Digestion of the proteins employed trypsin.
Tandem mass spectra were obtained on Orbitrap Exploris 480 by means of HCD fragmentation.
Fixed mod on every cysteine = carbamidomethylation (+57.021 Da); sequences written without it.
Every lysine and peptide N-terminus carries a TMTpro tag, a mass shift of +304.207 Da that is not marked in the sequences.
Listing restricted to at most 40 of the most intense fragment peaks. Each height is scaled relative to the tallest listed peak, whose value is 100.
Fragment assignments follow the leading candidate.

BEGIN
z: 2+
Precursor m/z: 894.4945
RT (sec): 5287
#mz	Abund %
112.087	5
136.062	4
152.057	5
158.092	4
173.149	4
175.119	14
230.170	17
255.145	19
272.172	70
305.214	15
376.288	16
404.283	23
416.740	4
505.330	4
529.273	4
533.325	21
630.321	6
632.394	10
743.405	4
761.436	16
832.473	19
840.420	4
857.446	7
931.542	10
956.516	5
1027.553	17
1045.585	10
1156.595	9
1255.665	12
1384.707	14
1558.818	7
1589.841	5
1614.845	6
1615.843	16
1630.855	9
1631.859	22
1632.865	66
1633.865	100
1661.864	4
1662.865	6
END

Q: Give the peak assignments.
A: 112.087 is immonium R-NH3, 158.092 is y1-NH3, 175.119 is y1, 255.145 is y2-NH3, 272.172 is y2, 305.214 is tag ion, 376.288 is a1, 404.283 is b1, 505.330 is a2, 529.273 is y4, 533.325 is b2, 630.321 is y5, 632.394 is b3, 743.405 is y6, 761.436 is b4, 832.473 is b5, 840.420 is y7-NH3, 857.446 is y7, 931.542 is b6, 956.516 is y8, 1027.553 is y9, 1045.585 is b7, 1156.595 is y10, 1255.665 is y11, 1384.707 is y12

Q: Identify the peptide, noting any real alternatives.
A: VEVEAVNITQEPR (99%)